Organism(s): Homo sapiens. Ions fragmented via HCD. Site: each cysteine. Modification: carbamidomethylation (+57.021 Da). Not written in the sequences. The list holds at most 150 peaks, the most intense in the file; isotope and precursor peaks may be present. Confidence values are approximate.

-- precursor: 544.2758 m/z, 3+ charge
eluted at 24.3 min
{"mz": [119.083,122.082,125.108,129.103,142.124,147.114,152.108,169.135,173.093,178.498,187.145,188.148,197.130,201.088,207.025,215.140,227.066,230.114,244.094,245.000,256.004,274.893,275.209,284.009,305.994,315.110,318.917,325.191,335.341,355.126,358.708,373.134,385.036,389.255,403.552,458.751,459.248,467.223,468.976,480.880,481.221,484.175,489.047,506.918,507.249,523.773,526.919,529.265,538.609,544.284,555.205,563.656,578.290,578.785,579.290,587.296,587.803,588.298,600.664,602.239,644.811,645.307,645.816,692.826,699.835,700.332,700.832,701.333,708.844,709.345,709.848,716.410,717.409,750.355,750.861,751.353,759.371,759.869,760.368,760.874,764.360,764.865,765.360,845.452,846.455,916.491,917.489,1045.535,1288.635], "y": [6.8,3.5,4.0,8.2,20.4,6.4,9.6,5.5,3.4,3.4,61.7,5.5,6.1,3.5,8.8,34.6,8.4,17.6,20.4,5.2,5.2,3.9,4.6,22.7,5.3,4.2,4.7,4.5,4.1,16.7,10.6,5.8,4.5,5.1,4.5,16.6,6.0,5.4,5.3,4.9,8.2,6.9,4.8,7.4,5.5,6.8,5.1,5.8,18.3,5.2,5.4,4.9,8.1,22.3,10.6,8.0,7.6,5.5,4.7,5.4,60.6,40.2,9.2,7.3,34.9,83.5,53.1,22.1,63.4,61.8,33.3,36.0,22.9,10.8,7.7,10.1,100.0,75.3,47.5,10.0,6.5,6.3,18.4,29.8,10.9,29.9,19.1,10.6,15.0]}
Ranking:
1. LTQDQEAEAQQNKK [firm]
Molecular formula: C66H111N21O27 | Calculated mass: 1629.7958 Da | Explained intensity: 79% | Bond coverage: 11 of 13 | Protein: Reticulophagy regulator 1 (RETREG1, Q9H6L5) | Protein's organism: Homo sapiens | Measured neutral mass: 1629.806 Da
Labelled peaks:
129.103,y1-H2O
147.114,y1
173.093,int EA-CO
187.145,a2
188.148,a2 isotope
197.130,b2-H2O
201.088,int EA
215.140,b2
230.114,int TQ
244.094,int QD
275.209,y2
325.191,b3-H2O
358.708,y6++
389.255,y3
458.751,y8++
459.248,y8++ isotope
538.609,precursor-NH3+++
578.290,y10-H2O++
578.785,y10-NH3++
579.290,y10-NH3++ isotope
587.296,y10++
587.803,y10++ isotope
644.811,y11++
645.307,y11++ isotope
699.835,y12-H2O++
700.332,y12-NH3++
700.832,y12-NH3++ isotope
701.333,y12-NH3++ 2nd isotope
708.844,y12++
709.345,y12++ isotope
709.848,y12++ 2nd isotope
716.410,y6
717.409,y6 isotope
750.355,y13-H2O++
750.861,y13-H2O++ isotope
759.371,y13++
759.869,y13++ isotope
760.368,y13++ 2nd isotope
760.874,y13++ 3rd isotope
845.452,y7
846.455,y7 isotope
916.491,y8
917.489,y8 isotope
1045.535,y9
1288.635,y11